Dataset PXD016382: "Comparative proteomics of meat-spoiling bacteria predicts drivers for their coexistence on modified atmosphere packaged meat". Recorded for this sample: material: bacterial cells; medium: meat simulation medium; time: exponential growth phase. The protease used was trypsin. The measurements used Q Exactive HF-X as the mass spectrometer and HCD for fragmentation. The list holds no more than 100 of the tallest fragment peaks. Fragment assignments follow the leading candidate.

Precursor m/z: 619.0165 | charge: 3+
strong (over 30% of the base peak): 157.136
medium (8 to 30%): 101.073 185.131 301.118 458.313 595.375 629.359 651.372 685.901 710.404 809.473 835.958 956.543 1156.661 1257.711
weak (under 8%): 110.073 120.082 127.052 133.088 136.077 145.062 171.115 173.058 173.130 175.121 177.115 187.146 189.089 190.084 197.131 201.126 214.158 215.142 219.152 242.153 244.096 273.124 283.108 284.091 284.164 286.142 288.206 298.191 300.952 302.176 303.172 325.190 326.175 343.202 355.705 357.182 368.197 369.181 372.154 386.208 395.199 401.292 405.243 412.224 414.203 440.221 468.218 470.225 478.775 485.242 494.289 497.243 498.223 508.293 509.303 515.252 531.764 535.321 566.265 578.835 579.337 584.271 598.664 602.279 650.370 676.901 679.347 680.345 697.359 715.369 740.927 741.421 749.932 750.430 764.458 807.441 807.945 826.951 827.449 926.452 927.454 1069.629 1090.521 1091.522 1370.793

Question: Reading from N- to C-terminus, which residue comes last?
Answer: R (arginine).

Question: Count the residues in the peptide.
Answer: 17 residues.

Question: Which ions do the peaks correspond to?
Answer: 175.12 -> y1 +R, 288.21 -> y2 +L, 401.29 -> y3 +L, 458.31 -> y4 +G, 595.38 -> y5 +H, 298.19 -> y5^2, 710.40 -> y6 +D, 355.71 -> y6^2, 809.47 -> y7 +V, 405.24 -> y7^2, 956.54 -> y8 +F, 478.78 -> y8^2, 1069.63 -> y9 +I, 535.32 -> y9^2, 1156.66 -> y10 +S, 578.84 -> y10^2, 1257.71 -> y11 +T, 629.36 -> y11^2, 1370.79 -> y12 +L, 685.90 -> y12^2, 749.93 -> y13^2 +Q, 807.44 -> y14^2 +D, 835.96 -> y15^2 +G, 185.13 -> b2 +AI, 242.15 -> b3 +G, 357.18 -> b4 +D, 485.24 -> b5 +Q, 676.90 -> y12-H2O^2, 740.93 -> y13-H2O^2, 741.42 -> y13-NH3^2, 826.95 -> y15-H2O^2, 827.45 -> y15-NH3^2, 468.22 -> b5-NH3, 157.14 -> a2, 214.16 -> a3, 145.06 -> internal-GD-CO, 171.12 -> internal-IG, 173.06 -> internal-GD, 173.13 -> internal-SI-CO, 187.15 -> internal-LT-CO, 189.09 -> internal-TS, 197.13 -> internal-LT-H2O, 201.13 -> internal-SI, 215.14 -> internal-LT, 244.10 -> internal-DQ, 284.16 -> internal-LTS-H2O, 286.14 -> internal-IGD, 301.12 -> internal-GDQ, 302.18 -> internal-LTS, 325.19 -> internal-QLT-H2O, 343.20 -> internal-QLT, 414.20 -> internal-IGDQ, 101.07 -> imm Q, 110.07 -> imm H, 120.08 -> imm F, 579.34 -> y10^2+i, 750.43 -> y13^2+i, 807.95 -> y14^2+i

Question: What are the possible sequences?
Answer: AIGDQLTSIFVDHGLLR
Probability: 99%
Runners-up: -